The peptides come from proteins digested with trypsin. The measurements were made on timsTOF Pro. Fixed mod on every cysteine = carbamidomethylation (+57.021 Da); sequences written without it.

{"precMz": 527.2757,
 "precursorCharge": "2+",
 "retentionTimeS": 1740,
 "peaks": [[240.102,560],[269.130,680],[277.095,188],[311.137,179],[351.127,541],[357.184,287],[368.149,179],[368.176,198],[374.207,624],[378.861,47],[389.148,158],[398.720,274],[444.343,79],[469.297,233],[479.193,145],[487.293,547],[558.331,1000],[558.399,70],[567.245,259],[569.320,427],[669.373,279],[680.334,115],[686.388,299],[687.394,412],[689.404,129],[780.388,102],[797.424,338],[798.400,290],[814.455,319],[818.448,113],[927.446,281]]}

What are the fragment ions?
- 374.207: y3 +AQR
- 487.293: y4 +L
- 558.331: y5 +A
- 686.388: y6 +Q
- 814.455: y7 +Q
- 240.102: b2 +[-17.0265]-QQ
- 368.149: b3 +Q
- 567.245: b5 +QA
- 680.334: b6 +L
- 357.184: y3-NH3
- 669.373: y6-NH3
- 797.424: y7-NH3
- 351.127: b3-NH3
- 479.193: b4-NH3

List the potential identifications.
[-17.0265]-QQQQALAQR
Certainty: 0.99
Not ruled out: none

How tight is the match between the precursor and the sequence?
By calculation the m/z is 527.2754, which means an error of +0.5 ppm.

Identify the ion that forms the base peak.
m/z 558.331 is labelled y5, which refers to the last 5 residues (ALAQR), charge 1+.

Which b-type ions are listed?
b2, b3, b5 and b6.

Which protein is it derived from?
Ferrochelatase (hemH, Q8XD39), residues 82 to 90.